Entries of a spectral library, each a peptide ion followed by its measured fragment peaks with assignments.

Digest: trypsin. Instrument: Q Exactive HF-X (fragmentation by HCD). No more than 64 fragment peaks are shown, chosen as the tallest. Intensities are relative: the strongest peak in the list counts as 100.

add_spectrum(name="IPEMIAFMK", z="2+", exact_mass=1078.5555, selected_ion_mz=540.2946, msms=[(104.055, 6, "imm. M"), (110.073, 6), (120.083, 22, "imm. F"), (129.104, 10, "y1-H2O"), (130.088, 8, "y1-NH3"), (136.077, 2), (143.120, 2), (147.115, 16, "y1"), (155.095, 2), (175.121, 2), (183.152, 8, "a2"), (185.167, 27), (199.110, 17, "PE-CO internal"), (199.182, 3), (211.147, 6, "b2"), (213.162, 16), (227.106, 26, "PE internal"), (233.168, 2), (249.163, 1), (260.146, 2, "y2-H2O"), (267.152, 6), (272.176, 2), (278.157, 13, "y2"), (300.913, 2), (300.957, 3), (316.173, 2, "MIA internal"), (332.201, 2, "IAF internal"), (340.193, 2, "b3"), (358.147, 11, "PEM internal"), (359.208, 2), (374.179, 2, "EMI internal"), (378.133, 2), (425.227, 12, "y3"), (427.209, 2), (443.237, 3, "a4"), (445.217, 2, "EMIA internal"), (463.243, 3, "MIAF internal"), (471.233, 6, "b4"), (474.745, 4, "y8-H2O++"), (483.749, 100, "y8++"), (496.265, 14, "y4"), (514.275, 2), (531.330, 2), (532.272, 2), (542.270, 6, "PEMIA internal"), (576.259, 1), (590.291, 1), (592.286, 2), (609.351, 11, "y5"), (655.277, 6), (656.290, 2), (661.344, 2), (689.341, 9, "PEMIAF internal"), (740.393, 32, "y6"), (744.385, 2), (754.354, 15), (818.374, 2), (820.381, 2), (851.423, 3, "y7-H2O"), (867.439, 20), (869.436, 33, "y7"), (945.385, 3), (966.489, 29, "y8"), (980.525, 3)])
Reliability: 0.99

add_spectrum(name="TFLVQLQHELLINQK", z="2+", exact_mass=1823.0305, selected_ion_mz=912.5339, msms=[(101.073, 12, "imm. Q"), (101.332, 14), (101.389, 13), (120.082, 32, "imm. F"), (129.104, 30, "y1-H2O"), (130.088, 14, "y1-NH3"), (133.088, 47), (136.077, 12), (147.115, 30, "y1"), (175.121, 12), (177.115, 13), (185.167, 12), (201.126, 14), (221.131, 42, "a2"), (228.138, 13, "VQ internal"), (229.121, 25), (243.110, 15, "NQ internal"), (249.127, 100, "b2"), (257.164, 16, "y2-H2O"), (258.147, 23, "y2-NH3"), (261.163, 13, "FL internal"), (275.175, 23, "y2"), (300.954, 14), (341.222, 18, "LVQ internal"), (355.165, 16), (358.165, 36), (362.212, 92, "b3"), (372.191, 25, "y3-NH3"), (389.219, 94, "y3"), (429.201, 23), (461.283, 28, "b4"), (502.304, 41, "y4"), (543.291, 16), (589.343, 14, "b5"), (590.335, 23), (591.341, 28), (615.395, 19, "y5"), (673.887, 14, "y11-NH3++"), (686.356, 18), (728.479, 16, "y6"), (731.930, 29, "y12++"), (788.478, 24, "y13++"), (857.519, 14, "y7"), (904.025, 17, "precursor-NH3++"), (967.547, 12, "b8"), (973.547, 48), (994.578, 41, "y8"), (1028.067, 15), (1065.558, 22), (1066.565, 29), (1096.589, 23, "b9"), (1105.618, 17, "y9-NH3"), (1122.642, 32, "y9"), (1167.610, 22), (1209.680, 40, "b10"), (1235.730, 35, "y10"), (1236.750, 12), (1252.756, 15), (1322.767, 41, "b11"), (1346.774, 18, "y11-NH3"), (1363.789, 30, "y11"), (1435.852, 31, "b12"), (1462.862, 15, "y12"), (1549.886, 14, "b13")])
Reliability: 0.99